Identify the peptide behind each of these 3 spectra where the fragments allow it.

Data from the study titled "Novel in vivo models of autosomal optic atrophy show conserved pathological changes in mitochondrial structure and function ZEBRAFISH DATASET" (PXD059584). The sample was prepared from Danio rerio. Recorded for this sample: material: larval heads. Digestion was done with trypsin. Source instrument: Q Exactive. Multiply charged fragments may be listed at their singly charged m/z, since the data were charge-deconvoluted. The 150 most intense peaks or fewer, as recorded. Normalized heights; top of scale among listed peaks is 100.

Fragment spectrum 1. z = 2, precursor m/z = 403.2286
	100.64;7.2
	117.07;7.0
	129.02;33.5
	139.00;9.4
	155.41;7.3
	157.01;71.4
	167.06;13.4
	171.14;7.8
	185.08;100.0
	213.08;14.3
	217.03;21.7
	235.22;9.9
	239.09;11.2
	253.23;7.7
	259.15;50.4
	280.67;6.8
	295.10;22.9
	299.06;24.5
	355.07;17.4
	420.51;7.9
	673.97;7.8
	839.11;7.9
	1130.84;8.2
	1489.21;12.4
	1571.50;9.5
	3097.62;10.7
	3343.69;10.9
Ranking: not identified

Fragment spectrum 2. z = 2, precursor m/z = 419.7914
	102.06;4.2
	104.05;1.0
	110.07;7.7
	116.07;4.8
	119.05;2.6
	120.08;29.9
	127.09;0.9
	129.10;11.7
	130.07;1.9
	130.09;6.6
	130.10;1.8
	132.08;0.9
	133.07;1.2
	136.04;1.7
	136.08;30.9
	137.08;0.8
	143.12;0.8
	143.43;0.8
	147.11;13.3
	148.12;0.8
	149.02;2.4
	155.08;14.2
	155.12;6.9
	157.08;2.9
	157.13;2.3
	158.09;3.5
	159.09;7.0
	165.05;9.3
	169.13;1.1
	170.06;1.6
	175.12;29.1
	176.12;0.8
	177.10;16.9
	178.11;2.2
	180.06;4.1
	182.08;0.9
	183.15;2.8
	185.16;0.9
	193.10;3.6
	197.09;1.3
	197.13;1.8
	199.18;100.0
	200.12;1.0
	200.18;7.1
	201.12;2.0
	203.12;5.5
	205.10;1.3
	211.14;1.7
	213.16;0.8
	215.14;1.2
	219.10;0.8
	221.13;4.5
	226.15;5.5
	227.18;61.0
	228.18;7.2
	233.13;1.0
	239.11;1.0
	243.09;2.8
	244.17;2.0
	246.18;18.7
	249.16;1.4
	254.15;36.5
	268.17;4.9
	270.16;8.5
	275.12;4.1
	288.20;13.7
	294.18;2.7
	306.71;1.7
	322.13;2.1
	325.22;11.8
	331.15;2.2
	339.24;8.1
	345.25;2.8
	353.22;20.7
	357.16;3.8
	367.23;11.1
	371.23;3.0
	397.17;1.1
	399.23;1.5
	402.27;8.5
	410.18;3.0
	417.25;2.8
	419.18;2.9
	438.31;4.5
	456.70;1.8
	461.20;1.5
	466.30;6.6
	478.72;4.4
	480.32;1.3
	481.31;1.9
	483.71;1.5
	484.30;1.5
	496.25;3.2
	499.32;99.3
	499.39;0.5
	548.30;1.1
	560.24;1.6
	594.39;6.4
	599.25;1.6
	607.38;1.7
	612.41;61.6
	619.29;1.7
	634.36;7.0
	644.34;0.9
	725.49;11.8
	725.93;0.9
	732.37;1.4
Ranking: {"LLLPGVVK": 0.98}
Modified residues: none; Intensity explained: 59%; Bonds covered: 7 of 7
Peak assignments: 147.11 [y1] | 246.18 [y2] | 345.25 [y3] | 402.27 [y4] | 499.32 [y5] | 612.41 [y6] | 306.71 [y6++] | 725.49 [y7] | 227.18 [b2] | 129.10 [y1-H2O] | 130.09 [y1-NH3] | 199.18 [a2] | 127.09 [internal PG-CO] | 155.08 [internal PG] | 183.15 [internal LP-CO] | 211.14 [internal LP] | 254.15 [internal PGV] | 268.17 [internal LPG] | 353.22 [internal PGVV] | 367.23 [internal LPGV] | 148.12 [y1 isotope] | 200.18 [a2 isotope] | 228.18 [b2 isotope]

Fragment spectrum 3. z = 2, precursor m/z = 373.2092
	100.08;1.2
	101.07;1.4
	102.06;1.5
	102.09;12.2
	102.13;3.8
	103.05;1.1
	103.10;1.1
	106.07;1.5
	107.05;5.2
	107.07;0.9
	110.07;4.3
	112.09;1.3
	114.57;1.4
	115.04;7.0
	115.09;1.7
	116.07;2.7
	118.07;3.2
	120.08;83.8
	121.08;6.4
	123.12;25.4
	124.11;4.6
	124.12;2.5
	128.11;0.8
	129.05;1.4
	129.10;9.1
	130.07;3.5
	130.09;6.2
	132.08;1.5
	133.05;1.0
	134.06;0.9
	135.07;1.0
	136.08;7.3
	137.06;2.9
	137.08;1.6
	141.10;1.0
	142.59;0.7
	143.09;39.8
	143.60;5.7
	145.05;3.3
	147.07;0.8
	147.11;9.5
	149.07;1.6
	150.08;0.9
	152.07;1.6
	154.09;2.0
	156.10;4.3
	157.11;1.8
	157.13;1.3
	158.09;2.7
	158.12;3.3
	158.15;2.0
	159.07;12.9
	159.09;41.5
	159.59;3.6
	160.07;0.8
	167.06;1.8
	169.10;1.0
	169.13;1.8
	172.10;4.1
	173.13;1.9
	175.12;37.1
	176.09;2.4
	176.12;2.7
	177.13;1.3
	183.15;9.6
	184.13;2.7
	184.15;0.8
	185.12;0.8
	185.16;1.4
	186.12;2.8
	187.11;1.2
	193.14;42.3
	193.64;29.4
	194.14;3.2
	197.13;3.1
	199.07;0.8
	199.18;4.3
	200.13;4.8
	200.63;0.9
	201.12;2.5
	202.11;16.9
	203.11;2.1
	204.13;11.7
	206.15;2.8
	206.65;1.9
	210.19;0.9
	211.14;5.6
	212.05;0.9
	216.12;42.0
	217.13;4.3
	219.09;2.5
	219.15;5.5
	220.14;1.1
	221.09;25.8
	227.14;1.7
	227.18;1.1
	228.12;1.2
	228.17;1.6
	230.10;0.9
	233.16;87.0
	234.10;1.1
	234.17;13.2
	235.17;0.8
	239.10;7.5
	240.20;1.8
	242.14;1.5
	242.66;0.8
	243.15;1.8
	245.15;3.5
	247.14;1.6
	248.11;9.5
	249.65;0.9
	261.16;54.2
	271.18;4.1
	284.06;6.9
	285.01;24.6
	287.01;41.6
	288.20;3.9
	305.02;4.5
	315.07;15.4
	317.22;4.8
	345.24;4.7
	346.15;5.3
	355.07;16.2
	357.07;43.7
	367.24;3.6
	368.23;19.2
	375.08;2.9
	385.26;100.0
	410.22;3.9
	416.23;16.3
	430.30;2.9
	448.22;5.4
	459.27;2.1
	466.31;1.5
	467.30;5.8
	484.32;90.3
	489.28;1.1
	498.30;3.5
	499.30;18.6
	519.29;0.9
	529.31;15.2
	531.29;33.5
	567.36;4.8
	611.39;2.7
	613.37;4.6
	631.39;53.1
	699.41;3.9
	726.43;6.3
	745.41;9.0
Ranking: none found